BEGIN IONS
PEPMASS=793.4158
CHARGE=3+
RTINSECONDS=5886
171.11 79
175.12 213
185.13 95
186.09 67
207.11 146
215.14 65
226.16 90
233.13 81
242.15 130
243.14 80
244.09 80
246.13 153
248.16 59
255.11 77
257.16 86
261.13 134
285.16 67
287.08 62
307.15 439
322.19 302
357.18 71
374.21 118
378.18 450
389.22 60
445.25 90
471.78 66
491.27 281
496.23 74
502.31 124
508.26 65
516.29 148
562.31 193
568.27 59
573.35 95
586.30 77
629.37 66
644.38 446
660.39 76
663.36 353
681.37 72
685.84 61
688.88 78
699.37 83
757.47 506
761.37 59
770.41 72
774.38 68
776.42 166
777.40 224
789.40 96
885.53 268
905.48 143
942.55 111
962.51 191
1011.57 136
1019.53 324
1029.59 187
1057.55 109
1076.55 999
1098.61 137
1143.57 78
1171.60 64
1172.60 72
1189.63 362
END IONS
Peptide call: KPYIAAIQGSC(cam)LGGGLETALAC(cam)K (very strong)
Mods: carbamidomethylation on C11 and carbamidomethylation on C22
Elemental formula: C103H172N28O32S2
Calculated monoisotopic mass: 2377.2134 Da
Precursor error: +5.1 ppm
Explained intensity: 72%
Cleavages seen: 19 of 22
Measured neutral mass: 2377.226 Da
Residues whose order the peaks leave open: K1-P2, L16-E17, C22-K23
Peaks accounted for:
ion	m/z
int. LG	171.11
int. IA	185.13
int. QG	186.09
int. LE-CO	215.14
b2+	226.16
int. PY-CO	233.13
int. IQ	242.15
int. LE	243.14
int. PY	261.13
int. LGGG	285.16
y2+	307.15
int. PYI	374.21
y3+	378.18
b3+	389.22
int. PYIA	445.25
b9++	471.78
y4+	491.27
b4+	502.31
int. PYIAA	516.29
y5+	562.31
b5+	573.35
b11-H2O++	586.30
int. PYIAAI	629.37
b6+	644.38
y6+	663.36
b7+	757.47
b8+	885.53
y8+	905.48
b9+	942.55
y9+	962.51
b10-H2O+	1011.57
y10+	1019.53
b10+	1029.59
y11+	1076.55
b11-H2O+	1171.60
y12-NH3+	1172.60
b11+	1189.63

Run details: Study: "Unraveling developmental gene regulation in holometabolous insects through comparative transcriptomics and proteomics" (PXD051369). Origin (species): Bombyx mori. Proteins were proteolysed with trypsin. The mass spectrometer used was Orbitrap Exploris 480, with HCD as the fragmentation method.